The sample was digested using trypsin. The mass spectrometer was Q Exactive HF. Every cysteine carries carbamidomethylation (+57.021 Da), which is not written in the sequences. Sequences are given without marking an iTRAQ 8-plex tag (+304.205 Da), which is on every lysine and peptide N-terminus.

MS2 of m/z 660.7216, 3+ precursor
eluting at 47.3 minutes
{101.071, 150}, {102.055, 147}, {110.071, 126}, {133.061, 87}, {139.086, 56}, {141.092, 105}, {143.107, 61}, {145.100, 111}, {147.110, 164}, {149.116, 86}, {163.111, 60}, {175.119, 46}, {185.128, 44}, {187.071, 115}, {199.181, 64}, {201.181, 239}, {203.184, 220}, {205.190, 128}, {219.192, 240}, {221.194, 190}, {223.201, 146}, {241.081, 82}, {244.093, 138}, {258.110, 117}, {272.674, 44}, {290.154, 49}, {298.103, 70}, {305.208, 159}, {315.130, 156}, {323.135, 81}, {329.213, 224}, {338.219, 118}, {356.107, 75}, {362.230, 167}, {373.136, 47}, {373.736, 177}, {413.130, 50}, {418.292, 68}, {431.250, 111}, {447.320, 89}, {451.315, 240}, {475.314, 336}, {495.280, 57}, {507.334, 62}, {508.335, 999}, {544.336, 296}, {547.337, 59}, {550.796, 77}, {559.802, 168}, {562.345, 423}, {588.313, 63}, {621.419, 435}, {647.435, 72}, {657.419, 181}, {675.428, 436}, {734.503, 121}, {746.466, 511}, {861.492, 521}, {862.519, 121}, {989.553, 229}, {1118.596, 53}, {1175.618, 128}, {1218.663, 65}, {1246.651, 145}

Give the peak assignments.
451.315  y1
508.335  y2
621.419  y3
734.503  y4
362.230  b1
475.314  b2
562.345  b3
675.428  b4
746.466  b5
861.492  b6
989.553  b7
1118.596  b8
1175.618  b9
1246.651  b10
544.336  b3-H2O
657.419  b4-H2O
447.320  a2
647.435  a4
185.128  internal LA
187.071  internal AD
244.093  internal DQ
315.130  internal ADQ
373.136  internal DQE
101.071  immonium Q
102.055  immonium E
305.208  cleaved tag

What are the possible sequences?
GLSLADQEGALLGK - 0.99